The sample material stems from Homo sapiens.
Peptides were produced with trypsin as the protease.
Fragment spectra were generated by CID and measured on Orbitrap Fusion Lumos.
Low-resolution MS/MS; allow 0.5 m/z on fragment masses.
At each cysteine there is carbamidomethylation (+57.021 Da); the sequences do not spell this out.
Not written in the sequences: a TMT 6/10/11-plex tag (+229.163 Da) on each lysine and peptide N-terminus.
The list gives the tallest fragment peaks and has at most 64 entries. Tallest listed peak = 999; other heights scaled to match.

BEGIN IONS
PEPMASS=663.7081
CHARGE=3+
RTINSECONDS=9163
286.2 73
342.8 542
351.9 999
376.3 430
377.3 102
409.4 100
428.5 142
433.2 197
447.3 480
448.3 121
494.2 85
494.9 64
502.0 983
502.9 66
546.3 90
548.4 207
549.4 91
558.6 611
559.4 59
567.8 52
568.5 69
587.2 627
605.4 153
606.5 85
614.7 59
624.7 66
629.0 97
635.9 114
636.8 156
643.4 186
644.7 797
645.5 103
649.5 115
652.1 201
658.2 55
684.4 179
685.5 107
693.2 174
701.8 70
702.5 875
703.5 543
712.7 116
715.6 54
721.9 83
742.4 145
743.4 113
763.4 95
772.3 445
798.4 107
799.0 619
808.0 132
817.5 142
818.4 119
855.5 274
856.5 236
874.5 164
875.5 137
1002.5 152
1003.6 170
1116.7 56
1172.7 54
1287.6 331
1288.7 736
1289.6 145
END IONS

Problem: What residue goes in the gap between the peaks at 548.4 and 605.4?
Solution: A difference of 57.0 is observed; it matches glycine (G), residue mass 57.0.

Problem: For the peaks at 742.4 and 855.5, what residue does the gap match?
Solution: A difference of 113.1 is observed; it matches leucine or isoleucine (L/I), residue mass 113.1.

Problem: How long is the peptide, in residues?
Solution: 15 amino acid residues.

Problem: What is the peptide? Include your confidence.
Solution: GDINLLM[Oxidation]LGDPGTAK
Certainty: 99%
Alternatives: n/a

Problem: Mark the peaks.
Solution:
351.9 → y5++
376.3 → y1+
377.3 → y1+ iso1
409.4 → y6++
447.3 → y2+
448.3 → y2+ iso1
494.2 → y8++
502.0 → b7++
548.4 → y3+
549.4 → y3+ iso1
558.6 → b8++
567.8 → y9++
587.2 → b9++
605.4 → y4+
624.7 → y10++
644.7 → b10++
693.2 → b11++
702.5 → y5+
721.9 → b12++
742.4 → b5+
772.3 → b13++
817.5 → y6+
855.5 → b6+
874.5 → y7+
1002.5 → b7+
1116.7 → y9-H2O+
1172.7 → b9+
1287.6 → b10+